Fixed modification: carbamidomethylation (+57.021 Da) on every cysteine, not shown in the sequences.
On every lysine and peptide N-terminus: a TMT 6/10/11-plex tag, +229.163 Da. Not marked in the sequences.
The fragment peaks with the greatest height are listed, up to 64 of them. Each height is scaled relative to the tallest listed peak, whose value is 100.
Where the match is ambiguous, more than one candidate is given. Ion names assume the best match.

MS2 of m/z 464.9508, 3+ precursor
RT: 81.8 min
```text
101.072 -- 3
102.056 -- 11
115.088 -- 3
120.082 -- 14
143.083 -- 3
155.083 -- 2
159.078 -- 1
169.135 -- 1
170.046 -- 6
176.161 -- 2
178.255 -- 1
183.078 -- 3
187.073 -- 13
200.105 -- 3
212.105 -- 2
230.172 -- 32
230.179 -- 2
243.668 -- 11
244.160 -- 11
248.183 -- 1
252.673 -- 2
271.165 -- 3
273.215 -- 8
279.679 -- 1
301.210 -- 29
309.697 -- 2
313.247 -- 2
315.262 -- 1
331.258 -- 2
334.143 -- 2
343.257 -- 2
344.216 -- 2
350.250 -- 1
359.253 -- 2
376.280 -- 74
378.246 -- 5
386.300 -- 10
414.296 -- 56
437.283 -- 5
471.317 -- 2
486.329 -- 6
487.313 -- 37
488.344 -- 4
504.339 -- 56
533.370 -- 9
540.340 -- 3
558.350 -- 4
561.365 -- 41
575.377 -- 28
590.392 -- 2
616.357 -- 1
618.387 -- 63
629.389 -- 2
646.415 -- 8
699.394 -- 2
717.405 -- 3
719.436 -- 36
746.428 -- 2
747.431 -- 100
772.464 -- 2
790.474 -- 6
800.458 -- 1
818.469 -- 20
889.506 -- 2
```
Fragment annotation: y1 at 376.280 | y2 at 504.339 | y2++ at 252.673 | y3 at 575.377 | y4 at 646.415 | b1 at 301.210 | b2 at 414.296 | b3 at 561.365 | b4 at 618.387 | b5 at 747.431 | b6 at 818.469 | b7 at 889.506 | y1-NH3 at 359.253 | y2-H2O at 486.329 | y2-NH3 at 487.313 | y2-NH3++ at 244.160 | y3-NH3 at 558.350 | y3-NH3++ at 279.679 | y4-NH3 at 629.389 | b6-H2O at 800.458 | a1 at 273.215 | a2 at 386.300 | a3 at 533.370 | a4 at 590.392 | a5 at 719.436 | a6 at 790.474 | int(AA-CO) at 115.088 | int(AA) at 143.083 | int(GE-CO) at 159.078 | int(GE) at 187.073 | int(AQ) at 200.105 | int(FGE) at 334.143 | immonium Q at 101.072 | immonium E at 102.056 | immonium F at 120.082 | whole tag at 230.172
Interpretation: ALFGEAAQK, probability 0.99
Mass error: +9.1 ppm | Intensity explained: 90% | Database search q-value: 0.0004 | Observed mass: 1391.831 Da | Stretches of unproven order: none

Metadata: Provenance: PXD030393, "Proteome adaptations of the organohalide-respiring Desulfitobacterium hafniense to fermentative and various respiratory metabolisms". The sample originates from Desulfitobacterium hafniense DCB-2. Recorded for this sample: strain: DCB-2; material: cells; extract: OFF-Gel peptide fraction; fraction: 06. The peptides come from proteins digested with trypsin. The peptide ions were fragmented by HCD; the mass spectrometer was Orbitrap Fusion Lumos.